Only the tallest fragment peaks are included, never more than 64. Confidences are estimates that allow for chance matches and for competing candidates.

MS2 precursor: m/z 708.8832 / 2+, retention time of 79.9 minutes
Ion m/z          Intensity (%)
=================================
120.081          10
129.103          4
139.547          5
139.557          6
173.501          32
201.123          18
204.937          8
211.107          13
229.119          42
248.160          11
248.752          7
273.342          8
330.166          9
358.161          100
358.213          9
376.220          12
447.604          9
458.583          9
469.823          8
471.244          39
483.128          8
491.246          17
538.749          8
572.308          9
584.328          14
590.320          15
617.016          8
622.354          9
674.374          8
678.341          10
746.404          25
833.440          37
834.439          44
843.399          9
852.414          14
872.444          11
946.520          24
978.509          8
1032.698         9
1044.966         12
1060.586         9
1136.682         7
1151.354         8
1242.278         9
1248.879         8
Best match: (fo)-TVELLSGVVDQTK
Probability correct: 90%
Runners-up: none in contention
Mass error: +0.8 ppm
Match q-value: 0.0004
Source protein: Electrogenic aspartate/glutamate antiporter SLC25A13, mitochondrial (Slc25a13, Q9QXX4)
Location: 57-69
Organism: Mus musculus
Neutral mass: 1415.752 Da
Identified fragments:
358.161: b_3
229.119: b_2
471.244: b_4
833.440: y_8
746.404: y_7
946.520: y_9
201.123: a_2
491.246: y_4
590.320: y_5
584.328: b_5
211.107: b_2-H2O
376.220: y_3
248.160: y_2
358.213: y_3-H2O
572.308: y_5-H2O
330.166: a_3
129.103: y_1-H2O

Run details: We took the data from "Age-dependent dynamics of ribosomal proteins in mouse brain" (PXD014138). Sample: Mus musculus. Sample details: strain: CD-1 IGS. Digestion: trypsin. Instrument used: Orbitrap Fusion.